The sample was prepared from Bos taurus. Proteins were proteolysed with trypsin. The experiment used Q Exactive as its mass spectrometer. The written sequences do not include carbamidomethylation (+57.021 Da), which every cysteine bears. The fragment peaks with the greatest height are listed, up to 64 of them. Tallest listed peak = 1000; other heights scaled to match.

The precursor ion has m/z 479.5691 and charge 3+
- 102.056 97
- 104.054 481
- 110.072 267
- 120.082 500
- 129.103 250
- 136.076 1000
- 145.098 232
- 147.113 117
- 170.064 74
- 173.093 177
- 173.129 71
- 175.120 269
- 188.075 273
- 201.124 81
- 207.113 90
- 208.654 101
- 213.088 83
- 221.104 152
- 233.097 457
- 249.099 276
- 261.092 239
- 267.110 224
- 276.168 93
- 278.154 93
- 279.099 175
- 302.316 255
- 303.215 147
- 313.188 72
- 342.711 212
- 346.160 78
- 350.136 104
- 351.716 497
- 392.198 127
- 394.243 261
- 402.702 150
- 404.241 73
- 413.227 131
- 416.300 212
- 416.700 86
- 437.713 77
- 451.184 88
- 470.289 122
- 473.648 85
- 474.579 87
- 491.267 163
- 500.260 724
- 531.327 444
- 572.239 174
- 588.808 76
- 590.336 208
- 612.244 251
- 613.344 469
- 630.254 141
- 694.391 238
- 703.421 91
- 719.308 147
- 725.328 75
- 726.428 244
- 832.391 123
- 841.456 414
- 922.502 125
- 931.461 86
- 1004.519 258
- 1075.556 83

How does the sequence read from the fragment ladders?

Precursor m/z 479.5691 at 3+ works out to 1435.685 Da neutral mass.

y series, read from the C-terminus, beginning at water plus a proton (19.018):
y1 175.120: +156.102 = R
y2 276.168: +101.048 = T
y3 413.227: +137.059 = H
y4 500.260: +87.033 = S
y5 613.344: +113.084 = L/I
y6 726.428: +113.084 = L/I
y7 841.456: +115.028 = D
y8 1004.519: +163.063 = Y
y9 1075.556: +71.037 = A
Subtracting the last y ion from MH+: 361.14 = an unassigned stretch

Result: {361.14}AYDLLSHTR, incomplete where a mass is shown. Mass does not tell L from I, so L stands for either.

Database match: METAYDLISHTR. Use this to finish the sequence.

- MET: calculated 361.131, observed 361.14
The peptide's calculated mass is 1435.677 Da.

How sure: very strong, 99%
Peak assignments:
m/z 102.056: Imm-E
m/z 104.054: Imm-M
m/z 110.072: Imm-H
m/z 136.076: Imm-Y
m/z 175.120: y1
m/z 233.097: a2
m/z 261.092: b2
m/z 276.168: y2
m/z 350.136: AYD internal
m/z 413.227: y3
m/z 451.184: TAYD internal
m/z 500.260: y4
m/z 588.808: y10++
m/z 613.344: y5
m/z 726.428: y6
m/z 841.456: y7
m/z 1004.519: y8
m/z 1075.556: y9